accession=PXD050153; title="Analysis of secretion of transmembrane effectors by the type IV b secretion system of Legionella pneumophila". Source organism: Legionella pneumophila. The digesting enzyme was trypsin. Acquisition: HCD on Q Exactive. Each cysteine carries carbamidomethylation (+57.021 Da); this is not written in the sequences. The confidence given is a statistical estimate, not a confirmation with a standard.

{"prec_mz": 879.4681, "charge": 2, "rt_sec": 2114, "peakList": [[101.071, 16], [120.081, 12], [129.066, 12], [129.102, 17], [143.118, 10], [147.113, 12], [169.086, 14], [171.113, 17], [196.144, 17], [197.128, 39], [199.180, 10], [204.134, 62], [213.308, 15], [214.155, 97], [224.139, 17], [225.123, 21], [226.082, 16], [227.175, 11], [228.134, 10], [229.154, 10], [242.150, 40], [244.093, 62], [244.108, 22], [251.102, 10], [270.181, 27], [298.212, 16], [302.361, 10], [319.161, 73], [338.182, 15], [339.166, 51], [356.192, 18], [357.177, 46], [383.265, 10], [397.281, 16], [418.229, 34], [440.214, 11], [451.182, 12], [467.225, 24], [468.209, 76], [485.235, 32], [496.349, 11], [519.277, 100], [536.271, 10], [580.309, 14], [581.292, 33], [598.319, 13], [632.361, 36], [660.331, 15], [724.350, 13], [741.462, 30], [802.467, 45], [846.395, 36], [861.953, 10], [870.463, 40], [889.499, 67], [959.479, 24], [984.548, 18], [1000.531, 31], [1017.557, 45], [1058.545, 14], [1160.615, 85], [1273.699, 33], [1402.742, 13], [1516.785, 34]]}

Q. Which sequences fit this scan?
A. QINELE(+14.02)QSGLITVDGK
Reliability: probable

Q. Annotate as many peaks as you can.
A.
- 147.113: y1
- 204.134: y2
- 319.161: y3
- 418.229: y4
- 519.277: y5
- 632.361: y6
- 802.467: y8
- 889.499: y9
- 1017.557: y10
- 1160.615: y11
- 1273.699: y12
- 1402.742: y13
- 1516.785: y14
- 242.150: b2
- 356.192: b3
- 485.235: b4
- 598.319: b5
- 129.102: y1-18
- 1000.531: y10-17
- 224.139: b2-18
- 225.123: b2-17
- 338.182: b3-18
- 339.166: b3-17
- 467.225: b4-18
- 468.209: b4-17
- 580.309: b5-18
- 581.292: b5-17
- 724.350: b6-17
- 101.071: a1
- 214.155: a2
- 870.463: parent-18^2
- 143.118: internal GL-28
- 171.113: internal GL
- 199.180: internal LI-28
- 226.082: internal NE-18
- 227.175: internal LI
- 228.134: internal IN
- 244.093: internal NE
- 357.177: internal INE

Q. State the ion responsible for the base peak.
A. The peak at m/z 519.277 belongs to y5, i.e. the last 5 residues (TVDGK), charge 1+.

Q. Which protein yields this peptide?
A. DUF945 domain-containing protein (JBK99_07375, A0A4V4P5E0), residues 451 to 466 (not unique: other genes encoding it, 6).

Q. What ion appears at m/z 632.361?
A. You are looking at y6 at m/z 632.361, which corresponds to the last 6 residues (ITVDGK), charge 1+.